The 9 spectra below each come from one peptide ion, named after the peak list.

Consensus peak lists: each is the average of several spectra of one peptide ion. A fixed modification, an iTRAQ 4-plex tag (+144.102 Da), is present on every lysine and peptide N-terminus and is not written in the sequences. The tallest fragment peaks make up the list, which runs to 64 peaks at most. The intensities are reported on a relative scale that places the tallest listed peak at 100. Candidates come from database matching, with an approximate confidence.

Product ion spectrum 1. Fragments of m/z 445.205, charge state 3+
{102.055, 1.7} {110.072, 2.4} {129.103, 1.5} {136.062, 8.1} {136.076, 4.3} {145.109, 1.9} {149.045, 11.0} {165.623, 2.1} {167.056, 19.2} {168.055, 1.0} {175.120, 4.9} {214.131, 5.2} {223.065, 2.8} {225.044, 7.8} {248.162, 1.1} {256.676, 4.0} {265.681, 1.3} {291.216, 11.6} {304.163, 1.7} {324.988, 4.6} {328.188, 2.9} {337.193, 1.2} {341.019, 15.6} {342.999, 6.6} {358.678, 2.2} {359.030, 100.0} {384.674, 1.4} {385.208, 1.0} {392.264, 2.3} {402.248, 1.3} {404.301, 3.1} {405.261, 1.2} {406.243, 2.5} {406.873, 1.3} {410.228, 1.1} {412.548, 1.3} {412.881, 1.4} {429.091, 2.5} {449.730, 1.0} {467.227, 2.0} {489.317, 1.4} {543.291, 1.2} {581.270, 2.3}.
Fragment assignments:
102.055,Imm-E
136.076,Imm-Y
145.109,cleaved tag
175.120,y1
214.131,b3-H3PO4(2+)
304.163,y2
328.188,b5-H3PO4(2+)
385.208,b6-H3PO4(2+)
412.548,precursor-H3PO4(3+)
412.881,precursor-H3PO4(3+) 13C
467.227,y3
581.270,y4
Interpretation: RGS(+79.97)LDNYER, 0.90
Formula: C49[13C]3H85N17[15N]O21P
Share of listed intensity explained: 12%
Residues the ladder does not order: R1-D5

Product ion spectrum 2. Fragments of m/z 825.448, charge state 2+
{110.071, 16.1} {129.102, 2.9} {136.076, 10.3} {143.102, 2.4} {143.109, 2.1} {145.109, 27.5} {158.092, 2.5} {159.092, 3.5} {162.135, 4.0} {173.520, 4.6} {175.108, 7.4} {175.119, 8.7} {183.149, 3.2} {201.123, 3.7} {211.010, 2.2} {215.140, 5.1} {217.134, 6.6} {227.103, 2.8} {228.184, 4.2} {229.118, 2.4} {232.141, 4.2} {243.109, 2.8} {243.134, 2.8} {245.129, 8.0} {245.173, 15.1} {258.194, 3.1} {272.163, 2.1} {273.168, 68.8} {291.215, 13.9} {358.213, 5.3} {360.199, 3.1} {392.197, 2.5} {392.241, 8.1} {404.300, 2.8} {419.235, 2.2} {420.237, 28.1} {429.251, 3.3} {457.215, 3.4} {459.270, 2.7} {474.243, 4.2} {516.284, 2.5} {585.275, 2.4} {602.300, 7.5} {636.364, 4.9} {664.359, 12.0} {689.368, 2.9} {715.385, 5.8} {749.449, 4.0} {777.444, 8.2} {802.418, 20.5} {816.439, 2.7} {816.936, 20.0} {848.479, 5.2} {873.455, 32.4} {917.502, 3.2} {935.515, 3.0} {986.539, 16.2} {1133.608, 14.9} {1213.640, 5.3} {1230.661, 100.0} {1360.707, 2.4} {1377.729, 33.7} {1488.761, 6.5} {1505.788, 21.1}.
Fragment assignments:
145.109,cleaved tag
158.092,y1-NH3
175.119,y1
201.123,internal-SI
217.134,internal-FP-CO
232.141,y2
243.109,internal-QN
245.129,internal-FP
245.173,a1
272.163,internal-LAS
273.168,b1
358.213,internal-PFL
360.199,y3
392.197,internal-FPF
392.241,a2
419.235,internal-FLAS
420.237,b2
429.251,internal-PFLA
457.215,y4-NH3
474.243,y4
516.284,internal-PFLAS
585.275,y5-NH3
602.300,y5
636.364,a4
664.359,b4
689.368,y12(2+)
715.385,y6
749.449,a5
777.444,b5
802.418,y7
816.439,precursor-H2O(2+)
816.936,precursor-NH3(2+)
848.479,b6
873.455,y8
917.502,b7-H2O
935.515,b7
986.539,y9
1133.608,y10
1213.640,y11-NH3
1230.661,y11
1360.707,y12-NH3
1377.729,y12
Interpretation: QFPFLASIQNQGR, 0.99
Formula: C72[13C]3H116N21[15N]O20
Share of listed intensity explained: 80%
Residues the ladder does not order: none

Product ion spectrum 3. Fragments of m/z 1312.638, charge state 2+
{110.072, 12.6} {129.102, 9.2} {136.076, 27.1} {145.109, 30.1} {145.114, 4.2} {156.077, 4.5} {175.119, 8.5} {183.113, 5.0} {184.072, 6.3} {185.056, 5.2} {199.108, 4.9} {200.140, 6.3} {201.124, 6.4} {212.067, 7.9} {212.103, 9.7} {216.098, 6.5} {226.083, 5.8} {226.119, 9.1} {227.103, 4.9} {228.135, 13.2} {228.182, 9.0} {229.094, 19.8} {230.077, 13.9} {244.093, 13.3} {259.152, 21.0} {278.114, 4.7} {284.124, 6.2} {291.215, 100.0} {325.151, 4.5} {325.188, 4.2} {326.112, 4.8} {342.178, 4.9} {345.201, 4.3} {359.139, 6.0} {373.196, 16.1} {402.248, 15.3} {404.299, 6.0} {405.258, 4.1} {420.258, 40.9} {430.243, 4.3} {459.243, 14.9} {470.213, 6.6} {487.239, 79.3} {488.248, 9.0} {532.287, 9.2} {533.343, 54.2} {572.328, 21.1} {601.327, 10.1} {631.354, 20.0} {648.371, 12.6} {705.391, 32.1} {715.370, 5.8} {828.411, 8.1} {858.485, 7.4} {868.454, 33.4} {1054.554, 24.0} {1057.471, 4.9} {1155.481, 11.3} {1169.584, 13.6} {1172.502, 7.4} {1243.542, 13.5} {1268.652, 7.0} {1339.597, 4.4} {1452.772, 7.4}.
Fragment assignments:
136.076,Imm-Y
145.109,cleaved tag
200.140,internal-NI-CO
228.135,internal-NI
229.094,internal-NN
230.077,internal-ND
259.152,b1
291.215,y1
342.178,internal-NNI
345.201,a2
373.196,b2
402.248,y2-H2O
420.258,y2
459.243,a3
470.213,b3-NH3
487.239,b3
488.248,b3 13C
533.343,y3
648.371,y4
705.391,y5
828.411,b6
868.454,y6
1054.554,y8
1057.471,b8
1155.481,b9-NH3
1169.584,y9
1172.502,b9
1243.542,b10
1268.652,y10
1339.597,b11-NH3
1452.772,y12
Interpretation: NNNINNNDDALVDSVYGDIEK, 0.99
Formula: C104[13C]6H174N30[15N]2O42
Share of listed intensity explained: 72%
Residues the ladder does not order: I4-N6, N7-D8, S14-V15

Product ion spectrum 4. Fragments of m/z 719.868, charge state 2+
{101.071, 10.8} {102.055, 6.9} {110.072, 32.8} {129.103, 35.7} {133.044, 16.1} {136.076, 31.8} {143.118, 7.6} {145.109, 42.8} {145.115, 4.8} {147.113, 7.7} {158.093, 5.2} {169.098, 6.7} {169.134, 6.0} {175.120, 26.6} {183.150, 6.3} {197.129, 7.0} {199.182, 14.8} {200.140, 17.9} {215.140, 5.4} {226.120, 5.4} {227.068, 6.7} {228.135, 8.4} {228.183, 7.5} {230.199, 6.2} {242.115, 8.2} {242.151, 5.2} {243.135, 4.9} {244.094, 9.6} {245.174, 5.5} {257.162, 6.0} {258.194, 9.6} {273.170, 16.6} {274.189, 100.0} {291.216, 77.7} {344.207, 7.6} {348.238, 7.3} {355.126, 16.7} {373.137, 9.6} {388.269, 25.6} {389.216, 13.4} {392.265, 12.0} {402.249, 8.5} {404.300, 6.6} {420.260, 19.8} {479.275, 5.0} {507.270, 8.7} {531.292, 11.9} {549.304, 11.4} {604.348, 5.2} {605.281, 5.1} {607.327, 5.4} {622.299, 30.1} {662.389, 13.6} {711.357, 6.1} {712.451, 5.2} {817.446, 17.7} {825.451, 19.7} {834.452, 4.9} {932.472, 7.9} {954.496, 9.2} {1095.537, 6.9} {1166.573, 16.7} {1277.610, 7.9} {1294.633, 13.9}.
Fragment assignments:
101.071,Imm-Q
136.076,Imm-Y
145.109,cleaved tag
158.093,y1-NH3
175.120,y1
245.174,a1
257.162,y2-NH3
273.170,b1
274.189,y2
344.207,b2
389.216,y3
479.275,a3
507.270,b3
622.299,b4
711.357,precursor-NH3(2+)
817.446,y7
834.452,b6
932.472,y8
1095.537,y9
1166.573,y10
Interpretation: QAYDVLTDDVR, 0.99
Formula: C59[13C]3H99N16[15N]O22
Share of listed intensity explained: 41%
Residues the ladder does not order: V5-L6, T7-D8

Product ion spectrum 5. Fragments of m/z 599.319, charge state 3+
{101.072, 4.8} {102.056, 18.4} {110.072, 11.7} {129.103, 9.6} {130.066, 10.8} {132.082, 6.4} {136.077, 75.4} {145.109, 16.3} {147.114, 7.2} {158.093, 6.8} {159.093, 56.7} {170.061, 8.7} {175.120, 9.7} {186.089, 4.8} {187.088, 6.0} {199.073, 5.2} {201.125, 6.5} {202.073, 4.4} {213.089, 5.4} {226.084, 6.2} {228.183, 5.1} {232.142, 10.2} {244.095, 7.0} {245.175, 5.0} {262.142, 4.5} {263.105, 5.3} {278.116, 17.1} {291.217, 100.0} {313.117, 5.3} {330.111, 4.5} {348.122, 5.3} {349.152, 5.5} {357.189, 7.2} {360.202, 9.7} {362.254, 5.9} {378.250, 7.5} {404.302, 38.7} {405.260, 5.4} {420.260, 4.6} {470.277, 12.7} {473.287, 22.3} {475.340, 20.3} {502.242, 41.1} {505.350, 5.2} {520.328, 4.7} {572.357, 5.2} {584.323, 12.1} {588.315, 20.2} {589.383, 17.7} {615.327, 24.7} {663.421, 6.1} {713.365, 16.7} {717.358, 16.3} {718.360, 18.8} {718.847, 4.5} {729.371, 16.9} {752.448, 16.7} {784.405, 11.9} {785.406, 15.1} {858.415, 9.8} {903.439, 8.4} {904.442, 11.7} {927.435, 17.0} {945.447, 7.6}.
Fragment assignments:
101.072,Imm-Q
102.056,Imm-E
136.077,Imm-Y
145.109,cleaved tag
158.093,internal-NA-CO
186.089,internal-NA
226.084,internal-NE-H2O
244.095,internal-NE
245.175,a1
278.116,internal-YN
291.217,y1
349.152,internal-YNA
404.302,y2
475.340,y3
502.242,b3
572.357,y4-NH3
589.383,y4
615.327,b4
729.371,b5
752.448,y5
858.415,b6
927.435,b7-H2O
945.447,b7
Interpretation: QNDINESVYNAIK, 0.99
Formula: C72[13C]6H126N20[15N]2O26
Share of listed intensity explained: 54%
Residues the ladder does not order: Q1-D3

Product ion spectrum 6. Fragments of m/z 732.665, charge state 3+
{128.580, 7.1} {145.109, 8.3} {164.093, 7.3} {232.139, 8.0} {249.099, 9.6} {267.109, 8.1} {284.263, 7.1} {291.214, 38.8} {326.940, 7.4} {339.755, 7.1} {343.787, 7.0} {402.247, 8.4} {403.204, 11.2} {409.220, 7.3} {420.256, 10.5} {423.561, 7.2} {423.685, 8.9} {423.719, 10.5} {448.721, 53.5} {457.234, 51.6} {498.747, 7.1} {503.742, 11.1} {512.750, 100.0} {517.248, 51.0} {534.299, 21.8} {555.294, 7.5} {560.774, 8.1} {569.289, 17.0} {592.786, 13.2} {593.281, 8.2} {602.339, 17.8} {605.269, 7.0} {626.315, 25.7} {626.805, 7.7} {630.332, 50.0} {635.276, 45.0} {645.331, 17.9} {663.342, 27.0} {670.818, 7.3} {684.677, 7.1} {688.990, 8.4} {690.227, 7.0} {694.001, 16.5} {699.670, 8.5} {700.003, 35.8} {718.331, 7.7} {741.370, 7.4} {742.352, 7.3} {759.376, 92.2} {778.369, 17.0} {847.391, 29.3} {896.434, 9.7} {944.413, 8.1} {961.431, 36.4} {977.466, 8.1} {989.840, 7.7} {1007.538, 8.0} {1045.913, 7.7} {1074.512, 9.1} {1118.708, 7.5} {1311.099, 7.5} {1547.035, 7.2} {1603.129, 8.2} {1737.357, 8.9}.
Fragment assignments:
145.109,cleaved tag
232.139,b1
249.099,internal-EH-H2O
267.109,internal-EH
291.214,y1
402.247,y2-H2O
403.204,b3
420.256,y2
448.721,b7(2+)
503.742,b8-H2O(2+)
512.750,b8(2+)
517.248,b4
534.299,y3
560.774,b9-NH3(2+)
569.289,b9(2+)
602.339,a5
626.315,b10(2+)
626.805,b10(2+) 13C
630.332,b5
645.331,y4-H2O
663.342,y4
700.003,precursor-H3PO4(3+)
718.331,b12-H3PO4(2+)
741.370,b6-H2O
742.352,b6-NH3
759.376,b6
778.369,y5
847.391,y6-H3PO4
896.434,b7
961.431,y7-H3PO4
1074.512,y8-H3PO4
Interpretation: SGNNLEHQLNS(+79.97)DENEK, 0.99
Formula: C80[13C]6H139N26[15N]2O37P
Share of listed intensity explained: 69%
Residues the ladder does not order: G2-N3

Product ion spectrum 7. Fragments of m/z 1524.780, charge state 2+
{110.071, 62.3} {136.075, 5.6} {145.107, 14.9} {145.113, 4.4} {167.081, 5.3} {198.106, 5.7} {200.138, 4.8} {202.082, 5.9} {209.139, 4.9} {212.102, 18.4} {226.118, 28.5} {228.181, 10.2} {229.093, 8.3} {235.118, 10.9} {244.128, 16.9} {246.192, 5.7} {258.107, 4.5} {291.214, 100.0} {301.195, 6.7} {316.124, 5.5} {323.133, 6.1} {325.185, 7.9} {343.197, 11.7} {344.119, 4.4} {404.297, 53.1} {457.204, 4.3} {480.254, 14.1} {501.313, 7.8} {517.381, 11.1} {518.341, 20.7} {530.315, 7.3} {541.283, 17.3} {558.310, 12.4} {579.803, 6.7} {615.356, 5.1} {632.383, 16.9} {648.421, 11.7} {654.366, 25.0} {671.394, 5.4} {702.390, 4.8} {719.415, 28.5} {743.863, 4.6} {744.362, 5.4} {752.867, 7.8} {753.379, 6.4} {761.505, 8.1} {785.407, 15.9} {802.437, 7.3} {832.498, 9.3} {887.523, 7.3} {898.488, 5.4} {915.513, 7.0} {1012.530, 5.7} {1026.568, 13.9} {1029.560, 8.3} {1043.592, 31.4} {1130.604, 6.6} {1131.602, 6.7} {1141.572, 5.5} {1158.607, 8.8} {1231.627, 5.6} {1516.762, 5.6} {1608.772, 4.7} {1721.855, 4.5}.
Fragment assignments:
145.107,cleaved tag
202.082,internal-SN
212.102,internal-PN
229.093,internal-NN
258.107,internal-QE
291.214,y1
316.124,internal-SNN
325.185,internal-PNI
404.297,y2
501.313,y3-NH3
518.341,y3
530.315,a3
541.283,b3-NH3
558.310,b3
615.356,y4-NH3
632.383,y4
654.366,b4-NH3
671.394,b4
702.390,y5-NH3
719.415,y5
743.863,b11-H2O(2+)
744.362,b11-NH3(2+)
752.867,b11(2+)
753.379,b11(2+) 13C
785.407,b5-NH3
802.437,b5
832.498,y6
887.523,a6
898.488,b6-NH3
915.513,b6
1012.530,b7-NH3
1026.568,y8-NH3
1029.560,b7
1043.592,y8
1130.604,a8
1131.602,a8 13C
1141.572,b8-NH3
1158.607,b8
Interpretation: RQELMLNEMNTMLQEPNISNNLK, 0.99
Formula: C122[13C]6H218N36[15N]2O41S3
Share of listed intensity explained: 66%
Protein's organism: Plasmodium falciparum
Residues the ladder does not order: R1-E3, M9-T11, M12-E15, P16-N17

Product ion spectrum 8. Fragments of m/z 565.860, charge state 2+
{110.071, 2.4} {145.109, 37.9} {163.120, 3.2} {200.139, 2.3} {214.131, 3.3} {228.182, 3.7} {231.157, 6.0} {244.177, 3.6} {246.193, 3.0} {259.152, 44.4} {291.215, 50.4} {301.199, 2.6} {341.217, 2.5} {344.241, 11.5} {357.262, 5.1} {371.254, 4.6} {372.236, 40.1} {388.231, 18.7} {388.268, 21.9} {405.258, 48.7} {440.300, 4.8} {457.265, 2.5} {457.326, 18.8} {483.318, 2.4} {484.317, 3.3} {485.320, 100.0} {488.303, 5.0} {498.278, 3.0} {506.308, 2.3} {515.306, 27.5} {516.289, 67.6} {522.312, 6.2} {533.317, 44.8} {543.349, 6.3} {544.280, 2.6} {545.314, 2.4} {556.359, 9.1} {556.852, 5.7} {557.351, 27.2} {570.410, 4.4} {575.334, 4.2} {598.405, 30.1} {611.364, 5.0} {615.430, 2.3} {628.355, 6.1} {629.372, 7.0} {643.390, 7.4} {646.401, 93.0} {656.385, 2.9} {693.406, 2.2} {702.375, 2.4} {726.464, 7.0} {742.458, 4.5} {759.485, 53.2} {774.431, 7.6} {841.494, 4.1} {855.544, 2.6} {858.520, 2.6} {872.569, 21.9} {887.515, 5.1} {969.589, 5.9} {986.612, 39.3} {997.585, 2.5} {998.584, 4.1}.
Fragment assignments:
145.109,cleaved tag
231.157,a1
259.152,b1
291.215,y1
344.241,a2
372.236,b2
388.231,y2-NH3
405.258,y2
457.326,a3
485.320,b3
515.306,y3-H2O
516.289,y3-NH3
533.317,y3
556.852,precursor-H2O(2+)
557.351,precursor-NH3(2+)
570.410,a4
598.405,b4
629.372,y4-NH3
646.401,y4
726.464,b5
742.458,y5-NH3
759.485,y5
855.544,y6-NH3
872.569,y6
Interpretation: NILIQNK, 0.99
Formula: C45[13C]6H91N13[15N]2O13
Share of listed intensity explained: 78%
Protein's organism: Plasmodium falciparum
Residues the ladder does not order: none

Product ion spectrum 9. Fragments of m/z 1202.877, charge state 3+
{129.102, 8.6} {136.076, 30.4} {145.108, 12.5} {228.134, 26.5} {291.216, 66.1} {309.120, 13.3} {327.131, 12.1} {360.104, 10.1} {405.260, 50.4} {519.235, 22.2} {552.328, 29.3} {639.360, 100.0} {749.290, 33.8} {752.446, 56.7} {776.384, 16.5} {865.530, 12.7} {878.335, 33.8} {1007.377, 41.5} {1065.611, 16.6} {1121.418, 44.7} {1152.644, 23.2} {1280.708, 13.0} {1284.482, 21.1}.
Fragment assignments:
136.076,Imm-Y
145.108,cleaved tag
228.134,internal-VQ
291.216,y1
360.104,internal-DDE
405.260,y2
519.235,b3
552.328,y3
639.360,y4
749.290,b5
752.446,y5
865.530,y6
878.335,b6
1007.377,b7
1065.611,y8
1121.418,b8
1152.644,y9
1280.708,y10
1284.482,b9
Interpretation: QMDDDEENYDEDDEIGGLVQSAEIISFNK, 0.99
Formula: C146[13C]6H232N36[15N]2O61S
Share of listed intensity explained: 93%
Residues the ladder does not order: Q1-D3, D10-V19, A22-E23

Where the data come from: Sample: Plasmodium falciparum. Fragmentation was done with HCD.